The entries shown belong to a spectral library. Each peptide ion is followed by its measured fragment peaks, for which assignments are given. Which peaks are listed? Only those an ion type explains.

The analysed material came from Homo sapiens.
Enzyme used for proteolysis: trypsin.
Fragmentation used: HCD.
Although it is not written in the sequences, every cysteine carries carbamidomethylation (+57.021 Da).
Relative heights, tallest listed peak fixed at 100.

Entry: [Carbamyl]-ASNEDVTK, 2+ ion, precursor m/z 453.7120
102.055 6.9 (E immonium)
115.050 92.6 (b1)
129.102 13.2 (y1-H2O)
130.086 14.0 (y1-NH3)
147.113 32.5 (y1)
173.129 3.6 (int. VT-CO)
174.087 6.6 (a2)
184.072 4.8 (b2-H2O)
201.123 3.7 (int. VT)
202.082 18.5 (b2)
230.150 4.6 (y2-H2O)
244.093 7.7 (int. NE)
248.160 41.0 (y2)
331.125 3.4 (int. SNE)
347.229 17.0 (y3)
353.174 4.1 (y6^2)
359.120 5.6 (int. NED)
387.686 3.1 (y7-H2O^2)
388.176 5.2 (y7-NH3^2)
396.691 9.7 (y7^2)
428.140 2.6 (b4-NH3)
446.152 8.9 (int. SNED)
458.187 2.4 (int. NEDV)
462.256 20.9 (y4)
573.288 7.2 (y5-H2O)
591.299 27.4 (y5)
687.328 2.3 (y6-H2O)
688.315 9.9 (y6-NH3)
705.342 55.9 (y6)
774.363 7.6 (y7-H2O)
775.348 13.8 (y7-NH3)
792.373 100.0 (y7)
ID confidence: 0.99